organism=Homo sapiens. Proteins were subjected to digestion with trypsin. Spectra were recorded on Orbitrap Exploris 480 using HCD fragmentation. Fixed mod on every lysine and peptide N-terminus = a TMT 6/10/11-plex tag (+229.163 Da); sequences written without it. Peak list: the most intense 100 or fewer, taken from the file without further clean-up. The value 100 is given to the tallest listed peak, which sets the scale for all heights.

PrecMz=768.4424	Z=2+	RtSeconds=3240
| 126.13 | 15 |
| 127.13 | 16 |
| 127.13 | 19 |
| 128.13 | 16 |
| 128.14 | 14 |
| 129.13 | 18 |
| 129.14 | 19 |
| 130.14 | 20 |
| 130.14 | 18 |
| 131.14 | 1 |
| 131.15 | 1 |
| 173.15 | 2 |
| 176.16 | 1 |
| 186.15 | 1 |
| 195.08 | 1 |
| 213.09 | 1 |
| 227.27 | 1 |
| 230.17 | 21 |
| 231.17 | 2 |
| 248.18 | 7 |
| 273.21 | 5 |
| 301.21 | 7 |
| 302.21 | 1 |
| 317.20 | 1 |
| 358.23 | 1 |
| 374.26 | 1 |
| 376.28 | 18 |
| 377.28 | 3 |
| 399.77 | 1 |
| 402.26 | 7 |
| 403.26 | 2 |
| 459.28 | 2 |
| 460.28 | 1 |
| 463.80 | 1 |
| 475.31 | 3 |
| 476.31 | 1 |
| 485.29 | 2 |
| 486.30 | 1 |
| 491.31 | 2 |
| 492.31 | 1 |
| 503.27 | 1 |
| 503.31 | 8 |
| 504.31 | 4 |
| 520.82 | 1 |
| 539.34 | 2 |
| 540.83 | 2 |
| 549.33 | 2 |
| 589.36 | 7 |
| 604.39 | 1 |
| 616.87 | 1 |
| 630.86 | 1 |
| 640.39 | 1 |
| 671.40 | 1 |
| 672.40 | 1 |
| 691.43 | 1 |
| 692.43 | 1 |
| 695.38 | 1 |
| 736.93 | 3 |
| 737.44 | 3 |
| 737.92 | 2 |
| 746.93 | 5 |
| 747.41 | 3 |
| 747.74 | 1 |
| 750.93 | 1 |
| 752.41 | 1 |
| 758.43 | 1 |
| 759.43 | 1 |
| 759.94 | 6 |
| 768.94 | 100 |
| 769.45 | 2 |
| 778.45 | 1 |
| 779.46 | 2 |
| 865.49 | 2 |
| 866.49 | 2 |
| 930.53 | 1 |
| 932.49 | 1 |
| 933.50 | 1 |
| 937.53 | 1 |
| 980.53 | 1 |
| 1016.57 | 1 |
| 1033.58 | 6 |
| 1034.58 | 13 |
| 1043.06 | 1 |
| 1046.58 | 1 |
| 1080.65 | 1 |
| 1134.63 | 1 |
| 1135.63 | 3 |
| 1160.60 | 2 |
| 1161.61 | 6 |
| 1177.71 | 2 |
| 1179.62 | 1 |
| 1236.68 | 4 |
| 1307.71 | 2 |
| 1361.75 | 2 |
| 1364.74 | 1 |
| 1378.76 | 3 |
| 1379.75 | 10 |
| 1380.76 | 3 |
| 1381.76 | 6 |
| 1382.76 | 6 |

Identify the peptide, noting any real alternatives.
ATTPASSSIDK - very strong, 99%

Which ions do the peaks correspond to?
| m/z | ion |
|---|---|
| 126.13 | reporter ion |
| 127.13 | reporter ion |
| 127.13 | reporter ion |
| 128.13 | reporter ion |
| 128.14 | reporter ion |
| 129.13 | reporter ion |
| 129.14 | reporter ion |
| 130.14 | reporter ion |
| 130.14 | reporter ion |
| 131.14 | reporter ion |
| 131.15 | reporter ion |
| 230.17 | cleaved tag |
| 231.17 | cleaved tag 13C |
| 273.21 | a1 |
| 301.21 | b1 |
| 302.21 | b1 13C |
| 374.26 | a2 |
| 376.28 | y1 |
| 377.28 | y1 13C |
| 402.26 | b2 |
| 403.26 | b2 13C |
| 475.31 | a3 |
| 476.31 | a3 13C |
| 485.29 | b3-H2O |
| 486.30 | b3-H2O 13C |
| 491.31 | y2 |
| 492.31 | y2 13C |
| 503.31 | b3 |
| 504.31 | b3 13C |
| 604.39 | y3 |
| 671.40 | b5 |
| 672.40 | b5 13C |
| 691.43 | y4 |
| 692.43 | y4 13C |
| 758.43 | b6 |
| 759.43 | b6 13C |
| 778.45 | y5 |
| 865.49 | y6 |
| 932.49 | b8 |
| 933.50 | b8 13C |
| 1033.58 | y8 |
| 1134.63 | y9 |
| 1160.60 | b10 |

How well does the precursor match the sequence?
A theoretical m/z of 768.4377 puts the error at +6.1 ppm.

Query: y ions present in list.
y1, y2, y3, y4, y5, y6, y8 and y9.